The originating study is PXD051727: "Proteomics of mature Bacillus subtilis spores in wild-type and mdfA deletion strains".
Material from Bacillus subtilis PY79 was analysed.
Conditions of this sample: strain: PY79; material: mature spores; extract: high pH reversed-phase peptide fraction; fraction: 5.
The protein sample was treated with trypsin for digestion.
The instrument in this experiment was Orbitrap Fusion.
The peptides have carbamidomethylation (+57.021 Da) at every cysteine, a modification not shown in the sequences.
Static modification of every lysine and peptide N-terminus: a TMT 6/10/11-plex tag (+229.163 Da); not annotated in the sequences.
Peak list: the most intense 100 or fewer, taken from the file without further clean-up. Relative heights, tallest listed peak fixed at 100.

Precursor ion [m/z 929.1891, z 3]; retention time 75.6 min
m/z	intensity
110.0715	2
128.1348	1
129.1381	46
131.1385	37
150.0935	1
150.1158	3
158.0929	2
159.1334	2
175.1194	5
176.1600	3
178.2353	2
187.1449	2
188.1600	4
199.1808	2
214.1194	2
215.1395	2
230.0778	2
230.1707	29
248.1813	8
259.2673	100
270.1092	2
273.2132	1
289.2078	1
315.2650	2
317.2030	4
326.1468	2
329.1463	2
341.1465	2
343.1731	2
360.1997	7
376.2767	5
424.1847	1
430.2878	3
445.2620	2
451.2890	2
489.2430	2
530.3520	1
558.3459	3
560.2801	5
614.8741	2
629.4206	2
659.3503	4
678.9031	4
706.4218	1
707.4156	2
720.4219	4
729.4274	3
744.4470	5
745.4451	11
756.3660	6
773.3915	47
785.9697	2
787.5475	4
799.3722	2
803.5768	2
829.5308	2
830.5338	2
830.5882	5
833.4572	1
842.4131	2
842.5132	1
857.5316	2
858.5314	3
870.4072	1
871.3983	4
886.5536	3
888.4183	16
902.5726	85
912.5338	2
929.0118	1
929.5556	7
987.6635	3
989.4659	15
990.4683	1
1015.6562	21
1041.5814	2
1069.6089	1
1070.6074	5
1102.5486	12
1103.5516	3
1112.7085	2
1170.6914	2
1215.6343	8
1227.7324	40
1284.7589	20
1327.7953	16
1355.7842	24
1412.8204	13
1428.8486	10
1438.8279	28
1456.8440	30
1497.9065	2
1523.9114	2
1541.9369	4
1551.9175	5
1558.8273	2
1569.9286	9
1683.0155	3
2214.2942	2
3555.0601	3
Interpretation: SLKDLPDGATIILTN[Deamidated]NVAEQGR with an M+1 precursor
Confidence: 90%
Mods: deamidation on N15; Molecular formula: C115[13C]8H208N30[15N]2O40; Theoretical neutral mass: 2783.5435 Da; Matched intensity: 70%; Cleavages seen: 20 of 21; Organism: Bacillus subtilis; Precursor neutral mass: 2784.545 Da (M+1 peak); Stretches of unproven order: Q20-G21
Labelled peaks:
  128.1348 reporter
  129.1381 reporter
  131.1385 reporter
  158.0929 y1-17
  175.1194 y1
  187.1449 internal TI-28
  214.1194 internal NV
  215.1395 internal TI
  230.0778 internal N[Deamidated]N
  230.1707 cleaved tag
  270.1092 internal PDG
  289.2078 a1
  317.2030 b1
  329.1463 internal N[Deamidated]NV
  341.1465 internal PDGA
  343.1731 y3-17
  360.1997 y3
  430.2878 b2
  489.2430 y4
  560.2801 y5
  659.3503 y6
  756.3660 y7-17
  773.3915 y7
  787.5475 b3
  870.4072 y8-18
  871.3983 y8-17
  888.4183 y8
  902.5726 b4
  987.6635 a5
  989.4659 y9
  990.4683 y9 M+1
  1015.6562 b5
  1102.5486 y10
  1103.5516 y10 M+1
  1112.7085 b6
  1215.6343 y11
  1227.7324 b7
  1284.7589 b8
  1327.7953 a9
  1355.7842 b9
  1428.8486 a10
  1438.8279 b10-18
  1456.8440 b10
  1541.9369 a11
  1551.9175 b11-18
  1569.9286 b11
  1683.0155 b12